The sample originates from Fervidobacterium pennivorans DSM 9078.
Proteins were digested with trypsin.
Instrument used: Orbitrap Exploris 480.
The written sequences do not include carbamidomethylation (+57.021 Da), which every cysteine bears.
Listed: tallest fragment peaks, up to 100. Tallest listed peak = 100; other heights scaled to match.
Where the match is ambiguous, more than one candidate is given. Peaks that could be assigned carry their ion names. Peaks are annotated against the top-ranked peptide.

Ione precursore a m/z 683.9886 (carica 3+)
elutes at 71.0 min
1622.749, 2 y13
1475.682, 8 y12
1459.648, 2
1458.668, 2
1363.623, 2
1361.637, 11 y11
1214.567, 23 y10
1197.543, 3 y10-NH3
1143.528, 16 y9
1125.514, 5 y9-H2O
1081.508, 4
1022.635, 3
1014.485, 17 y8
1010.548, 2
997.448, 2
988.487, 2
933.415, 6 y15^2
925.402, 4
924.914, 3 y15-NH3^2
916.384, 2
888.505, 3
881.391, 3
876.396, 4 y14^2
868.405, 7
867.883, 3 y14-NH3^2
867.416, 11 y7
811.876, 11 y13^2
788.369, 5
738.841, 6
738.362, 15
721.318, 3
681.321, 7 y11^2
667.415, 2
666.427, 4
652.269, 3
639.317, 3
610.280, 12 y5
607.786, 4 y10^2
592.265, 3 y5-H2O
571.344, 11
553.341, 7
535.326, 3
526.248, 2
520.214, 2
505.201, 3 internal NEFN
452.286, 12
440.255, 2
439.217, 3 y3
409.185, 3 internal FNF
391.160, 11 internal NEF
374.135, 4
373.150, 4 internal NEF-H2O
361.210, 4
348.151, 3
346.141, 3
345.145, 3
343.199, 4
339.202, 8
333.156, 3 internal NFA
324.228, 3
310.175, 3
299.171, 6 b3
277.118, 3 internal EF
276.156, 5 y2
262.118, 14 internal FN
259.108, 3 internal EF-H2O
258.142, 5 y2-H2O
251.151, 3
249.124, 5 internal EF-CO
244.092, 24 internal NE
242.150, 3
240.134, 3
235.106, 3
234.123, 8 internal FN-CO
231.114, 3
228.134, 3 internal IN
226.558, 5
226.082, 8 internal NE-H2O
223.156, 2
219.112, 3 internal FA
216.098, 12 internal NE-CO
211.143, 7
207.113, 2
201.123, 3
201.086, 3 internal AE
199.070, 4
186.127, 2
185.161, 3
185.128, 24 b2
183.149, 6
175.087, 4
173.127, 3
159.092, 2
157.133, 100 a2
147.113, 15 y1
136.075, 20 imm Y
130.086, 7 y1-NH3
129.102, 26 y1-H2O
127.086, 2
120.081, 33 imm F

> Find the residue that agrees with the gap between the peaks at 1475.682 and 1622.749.
The residue mass of phenylalanine (F) is 147.068, which matches the gap of 147.067.

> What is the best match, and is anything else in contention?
{"AINEFNFAEFEKGNYEK": 0.99}

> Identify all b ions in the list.
b2 and b3.